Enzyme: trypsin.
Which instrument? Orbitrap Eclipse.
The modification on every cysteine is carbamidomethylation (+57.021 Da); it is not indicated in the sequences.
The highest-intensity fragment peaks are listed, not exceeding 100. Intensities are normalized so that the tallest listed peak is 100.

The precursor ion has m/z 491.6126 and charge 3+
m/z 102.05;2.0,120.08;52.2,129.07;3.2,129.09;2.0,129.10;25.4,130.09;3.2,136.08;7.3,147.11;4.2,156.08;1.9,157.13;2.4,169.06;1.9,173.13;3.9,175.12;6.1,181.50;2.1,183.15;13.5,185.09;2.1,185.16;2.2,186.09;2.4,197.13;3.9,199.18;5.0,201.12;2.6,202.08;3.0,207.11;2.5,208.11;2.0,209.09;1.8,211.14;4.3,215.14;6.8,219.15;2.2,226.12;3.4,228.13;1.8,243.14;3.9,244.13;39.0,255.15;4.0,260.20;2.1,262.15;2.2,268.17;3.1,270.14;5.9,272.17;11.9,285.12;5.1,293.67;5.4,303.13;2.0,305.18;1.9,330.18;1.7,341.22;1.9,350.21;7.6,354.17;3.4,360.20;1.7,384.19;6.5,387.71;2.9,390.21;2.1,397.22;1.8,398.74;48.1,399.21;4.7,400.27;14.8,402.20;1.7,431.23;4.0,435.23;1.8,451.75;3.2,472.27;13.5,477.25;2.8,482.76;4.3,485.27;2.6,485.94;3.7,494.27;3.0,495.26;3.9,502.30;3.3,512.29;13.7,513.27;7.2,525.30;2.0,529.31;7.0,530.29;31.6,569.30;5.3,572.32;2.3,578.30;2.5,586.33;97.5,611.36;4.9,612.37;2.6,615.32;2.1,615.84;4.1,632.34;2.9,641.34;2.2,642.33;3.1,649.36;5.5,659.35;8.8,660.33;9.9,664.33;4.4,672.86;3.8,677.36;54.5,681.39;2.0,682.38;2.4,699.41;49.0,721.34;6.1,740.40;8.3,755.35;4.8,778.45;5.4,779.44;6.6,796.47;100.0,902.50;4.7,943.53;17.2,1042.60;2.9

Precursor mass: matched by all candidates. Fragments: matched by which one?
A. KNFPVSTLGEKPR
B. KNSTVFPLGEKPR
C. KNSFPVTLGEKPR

Candidate B: KNSTVFPLGEKPR.

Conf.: almost certain
Labelled peaks: 102.05 (imm E); 120.08 (imm F); 173.13 (internal TV-28); 175.12 (y1); 183.15 (internal PL-28); 201.12 (internal TV); 202.08 (internal NS); 207.11 (b4-18^2); 211.14 (internal PL); 226.12 (b2-17); 243.14 (b2); 255.15 (y2-17); 268.17 (internal PLG); 272.17 (y2); 285.12 (internal NST-18); 293.67 (y5^2); 303.13 (internal NST); 330.18 (b3); 350.21 (y6^2); 387.71 (b7^2); 398.74 (y7^2); 400.27 (y3); 402.20 (internal NSTV); 431.23 (b4); 472.27 (y8^2); 485.94 (precursor-17^3); 502.30 (a5); 513.27 (b5-17); 525.30 (internal PLGEK); 529.31 (y4); 530.29 (b5); 569.30 (y5-17); 572.32 (y10^2); 586.33 (y5); 615.84 (y11^2); 641.34 (b12-17^2); 649.36 (a6); 659.35 (b6-18); 660.33 (b6-17); 672.86 (y12^2); 677.36 (b6); 682.38 (y6-17); 699.41 (y6); 778.45 (y7-18); 779.44 (y7-17); 796.47 (y7); 943.53 (y8); 1042.60 (y9)